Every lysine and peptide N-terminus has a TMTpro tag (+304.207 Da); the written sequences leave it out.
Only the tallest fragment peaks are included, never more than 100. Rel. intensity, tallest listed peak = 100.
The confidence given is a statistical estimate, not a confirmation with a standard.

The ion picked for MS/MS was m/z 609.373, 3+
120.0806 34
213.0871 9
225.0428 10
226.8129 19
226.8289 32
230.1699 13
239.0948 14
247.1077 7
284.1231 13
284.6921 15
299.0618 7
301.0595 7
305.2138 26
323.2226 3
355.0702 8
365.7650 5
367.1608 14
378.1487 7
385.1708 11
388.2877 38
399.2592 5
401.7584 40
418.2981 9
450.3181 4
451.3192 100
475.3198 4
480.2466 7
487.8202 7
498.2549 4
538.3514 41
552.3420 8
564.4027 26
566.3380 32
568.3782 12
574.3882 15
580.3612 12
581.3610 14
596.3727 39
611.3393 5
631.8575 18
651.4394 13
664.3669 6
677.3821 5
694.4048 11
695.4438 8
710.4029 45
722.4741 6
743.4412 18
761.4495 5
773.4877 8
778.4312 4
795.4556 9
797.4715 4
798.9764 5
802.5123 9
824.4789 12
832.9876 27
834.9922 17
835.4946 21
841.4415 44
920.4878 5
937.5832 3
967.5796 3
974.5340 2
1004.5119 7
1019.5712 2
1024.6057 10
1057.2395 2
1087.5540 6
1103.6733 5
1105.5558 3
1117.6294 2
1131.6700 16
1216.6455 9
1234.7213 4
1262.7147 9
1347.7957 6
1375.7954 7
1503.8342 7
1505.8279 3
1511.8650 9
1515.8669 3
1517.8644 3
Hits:
1. RIIDSLEMLK	98%
Modified residues: only the fixed ones
Elemental formula: C69[13C]14H146N16[15N]4O22S
Matched intensity: 30%
Cleavages seen: 5 of 9
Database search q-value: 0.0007
Precursor neutral mass: 1825.097 Da
Peak assignments: 305.2138: intact tag; 401.7584: b4^2; 451.3192: y1; 564.4027: y2; 566.3380: b7^2; 631.8575: b8^2; 695.4438: y3; 802.5123: b4; 824.4789: y4; 1024.6057: y6; 1103.6733: a7; 1131.6700: b7; 1234.7213: a8; 1262.7147: b8; 1347.7957: y9-18; 1375.7954: b9

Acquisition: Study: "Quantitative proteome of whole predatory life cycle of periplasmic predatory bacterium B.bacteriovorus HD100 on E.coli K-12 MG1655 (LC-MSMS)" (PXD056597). Sample organism: Bdellovibrio bacteriovorus HD100. Sample details: strain: HD100 and K-12 MG1655; material: cell pellet; genotype: wild type; medium: Ca/HEPES buffer. The enzyme used for digestion was trypsin. Data were collected on Orbitrap Fusion Lumos.